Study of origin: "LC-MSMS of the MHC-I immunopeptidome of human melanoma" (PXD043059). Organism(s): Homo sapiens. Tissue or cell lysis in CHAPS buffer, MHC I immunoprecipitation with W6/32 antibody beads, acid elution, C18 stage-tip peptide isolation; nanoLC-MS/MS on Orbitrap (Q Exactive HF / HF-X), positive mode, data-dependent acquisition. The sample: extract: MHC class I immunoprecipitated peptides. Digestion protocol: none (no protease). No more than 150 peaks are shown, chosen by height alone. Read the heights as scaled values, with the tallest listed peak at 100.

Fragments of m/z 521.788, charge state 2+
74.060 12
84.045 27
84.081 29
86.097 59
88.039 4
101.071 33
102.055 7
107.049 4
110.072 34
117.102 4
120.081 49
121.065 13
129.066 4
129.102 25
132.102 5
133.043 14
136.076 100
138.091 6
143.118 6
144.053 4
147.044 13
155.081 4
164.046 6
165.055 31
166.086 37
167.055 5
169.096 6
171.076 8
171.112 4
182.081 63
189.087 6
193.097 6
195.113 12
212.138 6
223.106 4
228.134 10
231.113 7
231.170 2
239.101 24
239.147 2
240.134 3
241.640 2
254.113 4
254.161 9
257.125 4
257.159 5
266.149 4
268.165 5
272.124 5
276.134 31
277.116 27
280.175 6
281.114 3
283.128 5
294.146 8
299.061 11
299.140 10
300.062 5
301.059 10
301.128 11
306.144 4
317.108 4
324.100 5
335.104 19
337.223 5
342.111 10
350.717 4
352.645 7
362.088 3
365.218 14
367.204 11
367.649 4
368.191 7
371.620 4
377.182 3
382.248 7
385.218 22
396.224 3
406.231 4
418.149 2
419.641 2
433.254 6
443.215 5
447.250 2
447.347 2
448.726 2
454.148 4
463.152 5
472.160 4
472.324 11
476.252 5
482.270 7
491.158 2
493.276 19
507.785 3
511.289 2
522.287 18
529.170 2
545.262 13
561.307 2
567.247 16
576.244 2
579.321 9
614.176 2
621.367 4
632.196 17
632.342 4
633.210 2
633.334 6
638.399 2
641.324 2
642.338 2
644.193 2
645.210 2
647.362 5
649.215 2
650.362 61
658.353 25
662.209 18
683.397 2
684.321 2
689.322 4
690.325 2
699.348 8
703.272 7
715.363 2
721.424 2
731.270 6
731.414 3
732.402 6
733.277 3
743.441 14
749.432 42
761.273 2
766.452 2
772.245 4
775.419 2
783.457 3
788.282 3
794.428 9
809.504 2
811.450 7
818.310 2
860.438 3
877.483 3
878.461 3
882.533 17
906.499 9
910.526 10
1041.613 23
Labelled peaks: y1 at 166.086, y2 at 294.146, y5 at 561.307, y6 at 658.353, b2 at 257.159, b3 at 385.218, b4 at 482.270, b4^2+ at 241.640, b5 at 579.321, b6 at 650.362, b7 at 749.432, b8 at 877.483, y2-H2O at 276.134, y2-NH3 at 277.116, y6-NH3 at 641.324, b2-H2O at 239.147, b2-NH3 at 240.134, b3-H2O at 367.204, b3-NH3 at 368.191, b6-H2O at 632.342, b6-NH3 at 633.334, b7-H2O at 731.414, b7-NH3 at 732.402, internal PPA at 266.149, internal PAV at 268.165, internal PPAV at 365.218, internal PAVQ at 396.224, internal PPAVQ at 493.276, Q-NH3 immonium at 84.045, K-NH3 immonium at 84.081, Q immonium at 101.071, F immonium at 120.081
Match: KQQPPAVQF, firm, 99%
Formula: C48H75N13O13
Monoisotopic mass: 1041.5607 Da
Explained intensity: 34%
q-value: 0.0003